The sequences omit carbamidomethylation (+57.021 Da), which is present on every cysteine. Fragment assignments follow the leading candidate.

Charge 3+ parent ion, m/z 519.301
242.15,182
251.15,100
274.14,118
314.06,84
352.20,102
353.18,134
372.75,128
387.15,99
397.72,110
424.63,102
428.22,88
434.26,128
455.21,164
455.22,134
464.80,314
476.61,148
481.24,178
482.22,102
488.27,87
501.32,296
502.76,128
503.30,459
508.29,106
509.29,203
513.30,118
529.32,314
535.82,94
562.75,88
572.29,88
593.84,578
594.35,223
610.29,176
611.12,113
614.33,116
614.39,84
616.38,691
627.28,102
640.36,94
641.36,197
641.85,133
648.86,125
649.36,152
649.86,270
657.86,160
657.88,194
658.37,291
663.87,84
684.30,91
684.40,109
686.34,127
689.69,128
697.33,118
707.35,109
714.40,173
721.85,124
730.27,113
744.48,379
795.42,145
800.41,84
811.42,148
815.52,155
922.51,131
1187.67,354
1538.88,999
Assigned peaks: b2 (242.15); b3-H2O (352.20); b3-NH3 (353.18); y6(2+) (372.75); QEE internal (387.15); y8(2+) (464.80); y12(3+) (476.61); b4-H2O (481.24); b4-NH3 (482.22); y4 (503.30); prec-H2O(3+) (513.30); y9(2+) (529.32); y10(2+) (593.84); b5-H2O (610.29); y5 (616.38); y11-H2O(2+) (648.86); y11-NH3(2+) (649.36); y11(2+) (657.88); y12(2+) (714.40); y6 (744.48); y7 (815.52); b8-H2O (922.51)
Proposed sequence: QLQEELAKLAEKR
Confidence: 99%
Mods: none
Chemical formula: C67H118N20O22
Protein: Outer membrane protein TolC (SAMN05444388_104238, A0A1M5MND3)
Residues: 113-125
Species: Flavobacterium johnsoniae
Stretches of unproven order: A10-R13

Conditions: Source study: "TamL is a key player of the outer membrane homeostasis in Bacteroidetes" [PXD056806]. Organism: Flavobacterium johnsoniae. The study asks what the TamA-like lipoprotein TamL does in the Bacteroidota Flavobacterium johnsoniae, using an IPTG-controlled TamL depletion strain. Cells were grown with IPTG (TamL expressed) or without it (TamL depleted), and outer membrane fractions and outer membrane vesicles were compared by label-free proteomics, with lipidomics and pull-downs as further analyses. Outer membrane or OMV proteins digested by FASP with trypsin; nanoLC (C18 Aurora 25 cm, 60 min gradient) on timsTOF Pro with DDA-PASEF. The sample: medium: CYE medium. Peptides were generated by digestion with trypsin. Data acquired on timsTOF Pro.